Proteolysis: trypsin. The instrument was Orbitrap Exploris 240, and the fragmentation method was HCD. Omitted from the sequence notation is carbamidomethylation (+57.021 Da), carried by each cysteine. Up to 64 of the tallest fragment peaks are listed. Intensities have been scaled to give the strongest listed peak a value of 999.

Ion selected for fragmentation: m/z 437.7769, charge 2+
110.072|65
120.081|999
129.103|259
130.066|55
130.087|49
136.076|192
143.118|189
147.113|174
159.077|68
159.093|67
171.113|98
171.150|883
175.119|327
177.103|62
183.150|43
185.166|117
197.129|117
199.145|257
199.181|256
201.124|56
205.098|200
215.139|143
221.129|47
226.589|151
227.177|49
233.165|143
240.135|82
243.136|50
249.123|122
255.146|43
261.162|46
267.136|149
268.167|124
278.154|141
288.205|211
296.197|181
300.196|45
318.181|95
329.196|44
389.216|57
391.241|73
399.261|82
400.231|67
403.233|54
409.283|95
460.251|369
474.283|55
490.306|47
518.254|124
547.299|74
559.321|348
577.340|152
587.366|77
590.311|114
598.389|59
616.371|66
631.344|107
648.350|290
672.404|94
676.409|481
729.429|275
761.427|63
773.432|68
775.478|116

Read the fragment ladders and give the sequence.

Precursor (2+) at m/z 437.7769: neutral mass 873.539 Da.

The y series is read from the C-terminus and starts from water plus a proton (19.018):
y1 147.113: +128.095 = K
y2 278.154: +131.041 = M
y3 391.241: +113.087 = L/I
y4 490.306: +99.065 = V
y5 577.340: +87.034 = S
y6 676.409: +99.069 = V
y7 775.478: +99.069 = V
What remains between the final y ion and the whole peptide (MH+)? 99.07 = V

The sequence assigned to this spectrum is VVVSVLMK, and its computed mass is 873.536 Da. The steps do not tell L from I, so the letters chosen there are not shown by the ladders.

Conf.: near certain
Marked peaks: y1 (147.113); y2 (278.154); y3 (391.241); y4 (490.306); y5 (577.340); y6 (676.409); y7 (775.478); b2 (199.145); y1-H2O (129.103); y1-NH3 (130.087); a2 (171.150); int. VSVL (399.261)
Further peaks fit a co-eluting peptide: LLTFAGPR/2 at m/z 437.76, with y1 (175.119); b2 (227.177); y3 (329.196); y4 (400.231); y5 (547.299); y6 (648.350)